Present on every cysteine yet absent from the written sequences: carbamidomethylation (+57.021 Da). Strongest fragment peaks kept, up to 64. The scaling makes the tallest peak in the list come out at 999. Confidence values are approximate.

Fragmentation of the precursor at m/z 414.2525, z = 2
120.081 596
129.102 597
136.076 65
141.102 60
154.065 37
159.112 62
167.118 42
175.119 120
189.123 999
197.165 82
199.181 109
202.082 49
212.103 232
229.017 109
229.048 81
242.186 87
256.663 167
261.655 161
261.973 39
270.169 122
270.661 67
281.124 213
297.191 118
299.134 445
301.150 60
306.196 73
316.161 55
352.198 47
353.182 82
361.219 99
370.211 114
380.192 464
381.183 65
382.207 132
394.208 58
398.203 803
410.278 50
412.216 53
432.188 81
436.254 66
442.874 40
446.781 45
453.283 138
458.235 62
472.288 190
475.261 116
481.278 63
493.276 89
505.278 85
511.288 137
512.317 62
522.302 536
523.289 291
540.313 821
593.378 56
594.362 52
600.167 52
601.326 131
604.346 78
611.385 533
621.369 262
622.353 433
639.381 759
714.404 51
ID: KLPNSVLG
Estimated confidence: confident, 99%
Chemical formula: C37H66N10O11 | Calculated monoisotopic mass: 826.4913 Da | Error: -1.0 ppm | Intensity explained: 58% | Backbone bonds with an ion: 4 of 7 | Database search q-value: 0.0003 | Precursor neutral mass: 826.490 Da
Peak identities:
189.12: y2
242.19: b2
453.28: b4
540.31: b5
270.66: b5 2+
639.38: b6
436.25: b4-NH3
522.30: b5-H2O
523.29: b5-NH3
261.66: b5-H2O 2+
621.37: b6-H2O
622.35: b6-NH3
512.32: a5
611.39: a6
281.12: int(PNS-H2O)
299.13: int(PNS)
301.15: int(NSV)
398.20: int(PNSV)
412.22: int(LPNS)
511.29: int(PNSVL)

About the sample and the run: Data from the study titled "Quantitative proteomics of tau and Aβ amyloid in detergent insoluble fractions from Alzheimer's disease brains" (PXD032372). Sample organism: Homo sapiens. Experimental condition: material: frontal cortex; clinical group: Alzheimer's disease. Digestion enzyme: Lys-N. Fragment spectra were generated by HCD and measured on Orbitrap Eclipse.